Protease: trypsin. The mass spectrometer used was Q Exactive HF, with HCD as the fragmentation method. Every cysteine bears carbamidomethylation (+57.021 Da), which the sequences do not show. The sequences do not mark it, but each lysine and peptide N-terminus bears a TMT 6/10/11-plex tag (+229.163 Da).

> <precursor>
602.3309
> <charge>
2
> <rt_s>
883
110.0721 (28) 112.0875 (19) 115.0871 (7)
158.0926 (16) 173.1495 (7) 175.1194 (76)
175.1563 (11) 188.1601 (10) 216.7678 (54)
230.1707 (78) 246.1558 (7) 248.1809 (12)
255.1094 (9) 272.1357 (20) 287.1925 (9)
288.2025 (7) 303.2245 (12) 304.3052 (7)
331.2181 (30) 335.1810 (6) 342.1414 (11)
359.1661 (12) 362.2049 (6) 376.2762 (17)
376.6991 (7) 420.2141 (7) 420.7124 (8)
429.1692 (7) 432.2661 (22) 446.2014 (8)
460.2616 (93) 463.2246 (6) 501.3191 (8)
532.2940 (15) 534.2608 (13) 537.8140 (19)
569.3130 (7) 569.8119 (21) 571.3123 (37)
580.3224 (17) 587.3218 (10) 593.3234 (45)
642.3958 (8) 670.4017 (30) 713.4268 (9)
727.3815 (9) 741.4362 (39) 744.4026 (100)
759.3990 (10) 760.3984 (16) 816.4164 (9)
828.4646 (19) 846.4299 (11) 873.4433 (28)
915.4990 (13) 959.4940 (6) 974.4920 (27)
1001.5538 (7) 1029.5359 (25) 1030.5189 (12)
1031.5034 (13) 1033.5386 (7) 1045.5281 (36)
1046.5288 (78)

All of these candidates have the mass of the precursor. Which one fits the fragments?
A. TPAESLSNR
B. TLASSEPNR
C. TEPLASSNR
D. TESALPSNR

C (TEPLASSNR). A count of matched b and y ions gives 6 for A, 5 for B, 12 for C and 8 for D.

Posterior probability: 99%
Interpreted peaks:
- 112.0875: immonium R-NH3
- 158.0926: y1-NH3
- 175.1194: y1
- 230.1707: whole tag
- 272.1357: y2-NH3
- 303.2245: a1
- 331.2181: b1
- 359.1661: y3-NH3
- 432.2661: a2
- 446.2014: y4-NH3
- 460.2616: b2
- 463.2246: y4
- 534.2608: y5
- 593.3234: parent-H2O++
- 670.4017: b4
- 727.3815: y7-NH3
- 741.4362: b5
- 744.4026: y7
- 828.4646: b6
- 873.4433: y8
- 915.4990: b7
- 1001.5538: a8
- 1029.5359: b8